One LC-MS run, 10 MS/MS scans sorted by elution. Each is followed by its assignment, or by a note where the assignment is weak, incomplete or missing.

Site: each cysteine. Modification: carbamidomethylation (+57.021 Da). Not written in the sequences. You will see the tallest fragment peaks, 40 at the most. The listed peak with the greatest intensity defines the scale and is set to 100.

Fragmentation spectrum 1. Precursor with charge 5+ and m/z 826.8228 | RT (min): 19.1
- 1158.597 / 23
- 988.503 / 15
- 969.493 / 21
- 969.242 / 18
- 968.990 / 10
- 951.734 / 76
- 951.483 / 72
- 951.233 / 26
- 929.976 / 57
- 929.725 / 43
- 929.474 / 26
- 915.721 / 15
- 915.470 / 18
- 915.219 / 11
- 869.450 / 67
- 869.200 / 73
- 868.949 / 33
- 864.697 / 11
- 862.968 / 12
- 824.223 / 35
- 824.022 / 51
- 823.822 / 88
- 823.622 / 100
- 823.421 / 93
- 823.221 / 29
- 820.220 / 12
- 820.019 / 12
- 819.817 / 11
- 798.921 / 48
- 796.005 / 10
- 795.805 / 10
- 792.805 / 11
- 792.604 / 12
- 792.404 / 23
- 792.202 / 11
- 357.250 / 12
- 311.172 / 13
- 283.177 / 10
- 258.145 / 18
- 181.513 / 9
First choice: VGTASGGQPSVVQHVDLDEAMDVLKPSPSNRPSDSSKPLK
Conf.: 0.60
Lower-ranked matches: none close
Fragment ions:
258.15 → b3
311.17 → b4-H2O
357.25 → y3
798.92 → y15^2
823.22 → parent-H2O^5
823.42 → parent-NH3^5
823.62 → parent-NH3^5 M+1
823.82 → parent-NH3^5 M+2
824.02 → parent-NH3^5 M+3
862.97 → y16^2

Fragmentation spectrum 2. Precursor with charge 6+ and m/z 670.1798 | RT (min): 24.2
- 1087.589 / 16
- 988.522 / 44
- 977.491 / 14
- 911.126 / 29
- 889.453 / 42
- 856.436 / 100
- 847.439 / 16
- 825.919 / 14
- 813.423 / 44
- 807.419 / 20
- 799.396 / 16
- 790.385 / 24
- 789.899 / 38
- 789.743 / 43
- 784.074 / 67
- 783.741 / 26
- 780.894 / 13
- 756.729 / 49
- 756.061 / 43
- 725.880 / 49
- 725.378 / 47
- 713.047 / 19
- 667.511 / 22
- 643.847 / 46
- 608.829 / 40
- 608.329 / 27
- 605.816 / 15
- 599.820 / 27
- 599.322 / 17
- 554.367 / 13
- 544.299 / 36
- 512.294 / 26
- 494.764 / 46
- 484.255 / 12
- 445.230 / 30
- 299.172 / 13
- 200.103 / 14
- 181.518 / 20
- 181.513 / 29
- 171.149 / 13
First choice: KVINVDPTAKPGDNSTRTELETAEYAQVVVYDHVTR
Conf.: 0.90
Lower-ranked matches: none close
Fragment ions:
200.10 → internal AQ
299.17 → internal AQV
445.23 → y7^2
494.76 → y8^2
512.29 → y4
544.30 → y9^2
554.37 → b5
599.32 → y10-H2O^2
599.82 → y10-NH3^2
608.33 → y10^2
608.83 → y10^2 M+1
643.85 → y11^2
713.05 → b20^3
756.06 → b21^3
780.89 → y13-H2O^2
789.74 → b22^3
789.90 → y13^2
790.39 → y6
813.42 → b23^3
856.44 → b24^3
889.45 → y7
988.52 → y8
1087.59 → y9

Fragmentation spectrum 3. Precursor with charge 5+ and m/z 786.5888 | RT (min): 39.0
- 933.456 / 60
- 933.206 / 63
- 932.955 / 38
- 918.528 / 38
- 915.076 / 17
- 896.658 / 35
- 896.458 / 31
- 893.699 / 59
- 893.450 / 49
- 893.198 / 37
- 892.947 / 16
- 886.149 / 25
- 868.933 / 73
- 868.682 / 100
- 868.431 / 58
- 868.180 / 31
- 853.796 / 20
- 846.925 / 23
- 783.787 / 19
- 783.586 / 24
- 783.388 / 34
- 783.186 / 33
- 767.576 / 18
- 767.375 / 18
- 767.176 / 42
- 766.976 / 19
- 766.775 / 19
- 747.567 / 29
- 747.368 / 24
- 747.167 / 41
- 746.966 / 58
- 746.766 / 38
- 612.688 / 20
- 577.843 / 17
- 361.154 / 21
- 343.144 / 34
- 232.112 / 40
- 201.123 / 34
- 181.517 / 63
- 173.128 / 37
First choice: VTCVSM[Oxidation]GNPHAVIYSCDGEPIKIDDLDKELAALGPK
Conf.: 0.60
Lower-ranked matches: none close
Fragment ions:
173.13 → a2
201.12 → b2
343.14 → b3-H2O
361.15 → b3
577.84 → y11^2
612.69 → y17^3
766.78 → y35^5
766.98 → y35^5 M+1
767.18 → y35^5 M+2
767.38 → y35^5 M+3
783.19 → parent-NH3^5
783.39 → parent-NH3^5 M+1
783.59 → parent-NH3^5 M+2
783.79 → parent-NH3^5 M+3
918.53 → y17^2

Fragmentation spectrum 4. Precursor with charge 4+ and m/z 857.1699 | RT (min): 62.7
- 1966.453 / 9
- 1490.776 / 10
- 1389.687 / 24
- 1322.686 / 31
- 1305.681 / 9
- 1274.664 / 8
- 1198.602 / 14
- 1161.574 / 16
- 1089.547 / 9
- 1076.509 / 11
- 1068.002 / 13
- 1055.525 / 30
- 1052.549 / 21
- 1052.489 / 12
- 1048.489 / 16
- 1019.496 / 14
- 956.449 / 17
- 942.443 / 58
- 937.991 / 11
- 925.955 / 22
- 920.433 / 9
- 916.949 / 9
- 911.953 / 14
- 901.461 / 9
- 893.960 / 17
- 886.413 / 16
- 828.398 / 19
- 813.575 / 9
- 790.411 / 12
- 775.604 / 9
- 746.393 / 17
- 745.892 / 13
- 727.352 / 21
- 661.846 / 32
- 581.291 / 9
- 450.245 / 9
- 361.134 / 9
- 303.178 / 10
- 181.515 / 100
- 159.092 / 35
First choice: AGGTTTTASTAQLLDWGTDSPAPGIINTNYFGAR
Conf.: 0.90
Lower-ranked matches: none close
Fragment ions:
159.09 → Imm-W
303.18 → y3
361.13 → internal GTDS
450.25 → y4
661.85 → y12^2
727.35 → y6
745.89 → y14^2
746.39 → y14^2 M+1
828.40 → y7
916.95 → y18-H2O^2
920.43 → b11
925.96 → y18^2
942.44 → y8
1048.49 → b12
1055.53 → y9
1068.00 → y20-NH3^2
1076.51 → y20^2
1161.57 → b13
1274.66 → b14
1322.69 → y12
1389.69 → b15
1490.78 → y14

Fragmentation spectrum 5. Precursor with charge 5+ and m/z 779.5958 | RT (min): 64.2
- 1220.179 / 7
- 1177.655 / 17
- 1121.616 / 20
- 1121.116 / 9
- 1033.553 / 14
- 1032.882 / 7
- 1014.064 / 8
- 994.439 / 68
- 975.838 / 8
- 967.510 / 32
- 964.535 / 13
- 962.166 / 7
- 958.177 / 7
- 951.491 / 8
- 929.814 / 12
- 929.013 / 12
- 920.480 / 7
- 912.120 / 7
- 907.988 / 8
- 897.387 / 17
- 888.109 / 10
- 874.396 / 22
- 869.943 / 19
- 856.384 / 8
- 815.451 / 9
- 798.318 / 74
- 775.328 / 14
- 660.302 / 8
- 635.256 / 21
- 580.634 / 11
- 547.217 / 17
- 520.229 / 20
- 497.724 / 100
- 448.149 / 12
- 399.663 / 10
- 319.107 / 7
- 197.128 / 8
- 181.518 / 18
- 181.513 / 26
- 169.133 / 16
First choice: TGCEVLDVVANLDSTLLTGHKHVVDLIPVYDNCAR
Conf.: 0.90
Lower-ranked matches: none close
Fragment ions:
169.13 → internal PV-CO
197.13 → internal PV
319.11 → b3
399.66 → y6^2
448.15 → b4
497.72 → y8^2
520.23 → y4
547.22 → b5
635.26 → y5
660.30 → b6
775.33 → b7
798.32 → y6
856.38 → b8-H2O
874.40 → b8
897.39 → y7
929.81 → b26^3
967.51 → b27^3
994.44 → y8
1032.88 → b29^3

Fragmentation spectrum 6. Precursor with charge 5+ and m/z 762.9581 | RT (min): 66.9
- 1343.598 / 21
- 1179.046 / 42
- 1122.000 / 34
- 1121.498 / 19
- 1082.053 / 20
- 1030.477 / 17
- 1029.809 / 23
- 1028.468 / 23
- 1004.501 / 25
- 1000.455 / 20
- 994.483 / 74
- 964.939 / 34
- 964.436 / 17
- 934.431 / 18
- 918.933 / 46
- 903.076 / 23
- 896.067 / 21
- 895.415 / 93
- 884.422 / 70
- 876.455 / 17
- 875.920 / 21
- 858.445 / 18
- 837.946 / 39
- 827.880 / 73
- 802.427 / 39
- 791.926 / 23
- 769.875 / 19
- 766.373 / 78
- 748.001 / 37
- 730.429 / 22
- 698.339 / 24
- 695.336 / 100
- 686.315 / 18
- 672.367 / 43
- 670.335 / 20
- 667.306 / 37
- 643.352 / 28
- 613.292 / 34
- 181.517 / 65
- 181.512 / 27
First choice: STHEDKEFVHIAMELCAGGELFDSIVEAGNFTEK
Conf.: 0.90
Lower-ranked matches: none close
Fragment ions:
695.34 → y6
748.00 → b20^3
766.37 → y7
827.88 → b14^2
884.42 → b15^2
895.42 → y8
964.44 → b16^2
964.94 → b16^2 M+1
994.48 → y9
1028.47 → b18^2
1121.50 → b20^2
1122.00 → b20^2 M+1
1343.60 → b24-H2O^2

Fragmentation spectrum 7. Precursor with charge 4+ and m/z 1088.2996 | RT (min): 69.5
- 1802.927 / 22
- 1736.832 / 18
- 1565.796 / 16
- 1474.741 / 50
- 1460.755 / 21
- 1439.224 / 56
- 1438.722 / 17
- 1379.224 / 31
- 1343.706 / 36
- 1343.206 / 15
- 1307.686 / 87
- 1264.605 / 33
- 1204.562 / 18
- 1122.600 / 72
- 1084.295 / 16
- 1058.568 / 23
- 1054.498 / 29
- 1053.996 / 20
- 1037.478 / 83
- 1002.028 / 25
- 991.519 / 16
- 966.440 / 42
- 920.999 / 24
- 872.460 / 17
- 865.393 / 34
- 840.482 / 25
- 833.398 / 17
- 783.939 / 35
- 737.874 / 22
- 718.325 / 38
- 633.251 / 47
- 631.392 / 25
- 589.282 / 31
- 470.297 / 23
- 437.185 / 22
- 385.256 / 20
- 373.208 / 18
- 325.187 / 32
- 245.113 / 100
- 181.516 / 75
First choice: KLIDLKVENDDVLALCYLQPDGSFEPINIATFETDKPE
Conf.: 0.90
Lower-ranked matches: none close
Fragment ions:
245.11 → y2
325.19 → internal PIN
373.21 → y3
437.19 → internal LCY
470.30 → b4
589.28 → y5
633.25 → internal PDGSFE
718.33 → y6
737.87 → y13^2
783.94 → b14^2
840.48 → b15^2
865.39 → y7
966.44 → y8
1002.03 → b17^2
1037.48 → y9
1054.00 → y19^2
1054.50 → y19^2 M+1
1058.57 → b18^2
1122.60 → b19^2
1264.61 → y11
1438.72 → b25^2
1439.22 → b25^2 M+1
1474.74 → y13

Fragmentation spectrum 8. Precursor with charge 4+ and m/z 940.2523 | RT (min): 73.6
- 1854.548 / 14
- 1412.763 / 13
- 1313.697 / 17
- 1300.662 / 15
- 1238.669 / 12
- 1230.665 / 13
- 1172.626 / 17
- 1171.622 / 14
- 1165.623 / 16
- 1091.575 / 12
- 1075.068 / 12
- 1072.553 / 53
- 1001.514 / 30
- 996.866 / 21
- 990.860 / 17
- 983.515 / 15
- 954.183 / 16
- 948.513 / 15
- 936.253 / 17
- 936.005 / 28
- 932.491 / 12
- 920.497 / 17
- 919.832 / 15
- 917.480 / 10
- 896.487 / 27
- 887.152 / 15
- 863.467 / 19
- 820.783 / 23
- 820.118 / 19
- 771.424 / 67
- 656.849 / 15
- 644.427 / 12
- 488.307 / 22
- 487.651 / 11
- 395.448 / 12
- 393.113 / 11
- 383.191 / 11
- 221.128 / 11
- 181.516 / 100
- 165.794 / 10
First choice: TFLHELELVFTVPHLEKDPLVEVATEPADLLDK
Conf.: 0.90
Lower-ranked matches: none close
Fragment ions:
221.13 → a2
488.31 → y4
656.85 → b11-H2O^2
771.42 → y7
820.12 → b21^3
919.83 → b24^3
936.01 → parent-NH3^4
936.25 → parent-NH3^4 M+1
983.52 → b8
1001.51 → y9
1072.55 → y10
1075.07 → b18^2
1171.62 → y11
1172.63 → y11 M+1
1300.66 → y12

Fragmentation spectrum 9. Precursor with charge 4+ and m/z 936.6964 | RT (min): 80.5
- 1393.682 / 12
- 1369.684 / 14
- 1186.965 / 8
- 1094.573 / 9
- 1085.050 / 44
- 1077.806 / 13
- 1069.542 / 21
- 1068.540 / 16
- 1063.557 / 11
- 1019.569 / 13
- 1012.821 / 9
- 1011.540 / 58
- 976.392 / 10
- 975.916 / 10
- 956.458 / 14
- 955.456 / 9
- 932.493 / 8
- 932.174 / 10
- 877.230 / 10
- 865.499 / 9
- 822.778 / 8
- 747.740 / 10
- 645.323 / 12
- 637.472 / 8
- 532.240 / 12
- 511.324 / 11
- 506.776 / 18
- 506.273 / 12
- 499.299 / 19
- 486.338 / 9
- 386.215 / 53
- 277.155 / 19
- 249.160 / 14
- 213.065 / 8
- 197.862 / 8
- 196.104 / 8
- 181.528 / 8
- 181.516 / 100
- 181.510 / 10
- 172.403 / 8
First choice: LYFPSFAELPQADELDNNYFTEQPNGMLLPNR
Conf.: 0.60
Lower-ranked matches: none close
Fragment ions:
249.16 → a2
277.16 → b2
386.22 → y3
499.30 → y4
506.27 → y9^2
532.24 → internal PSFAE
645.32 → internal PSFAEL
955.46 → b8
1011.54 → y9
1068.54 → b9
1069.54 → b9 M+1
1369.68 → y12

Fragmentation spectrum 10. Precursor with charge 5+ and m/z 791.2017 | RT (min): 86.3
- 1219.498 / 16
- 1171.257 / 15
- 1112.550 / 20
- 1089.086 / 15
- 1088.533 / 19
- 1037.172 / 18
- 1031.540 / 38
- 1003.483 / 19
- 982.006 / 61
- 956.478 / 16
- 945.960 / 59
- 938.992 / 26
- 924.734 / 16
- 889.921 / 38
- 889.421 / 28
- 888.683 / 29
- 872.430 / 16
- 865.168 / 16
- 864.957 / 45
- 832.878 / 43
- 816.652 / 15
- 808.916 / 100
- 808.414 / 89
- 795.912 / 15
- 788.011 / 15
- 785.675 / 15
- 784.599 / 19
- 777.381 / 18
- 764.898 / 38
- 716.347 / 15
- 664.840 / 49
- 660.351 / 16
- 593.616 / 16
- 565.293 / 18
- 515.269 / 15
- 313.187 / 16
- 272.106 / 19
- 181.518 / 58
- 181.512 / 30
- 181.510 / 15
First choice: SGPVWNELGHELGCQLLVSFISSLQATRPDGPMLSR
Conf.: 0.90
Lower-ranked matches: none close
Fragment ions:
313.19 → internal LQA
565.29 → y10^2
660.35 → y6
664.84 → y12^2
764.90 → y14^2
808.41 → y15^2
808.92 → y15^2 M+1
832.88 → b15^2
864.96 → y16^2
872.43 → y8
889.42 → b16^2
889.92 → b16^2 M+1
945.96 → b17^2
982.01 → y18^2
1031.54 → y19^2
1112.55 → b20^2

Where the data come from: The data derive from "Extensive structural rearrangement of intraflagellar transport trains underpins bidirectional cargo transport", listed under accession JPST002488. Sample source (organism): Chlamydomonas reinhardtii. Sample details: strain: CC-4422 (dhc1b-3, mt+); genotype: dhc1b-3 temperature-sensitive dynein-2 heavy chain mutant; material: cilia; treatment: 34 °C for 10 hours, in situ DSSO cross-linking; medium: Tris-acetate-phosphate (TAP); extract: DSSO cross-linked peptides, size exclusion chromatography fraction; fraction: SEC B2. Enzyme used for proteolysis: trypsin. What were the spectra measured on? Orbitrap Eclipse.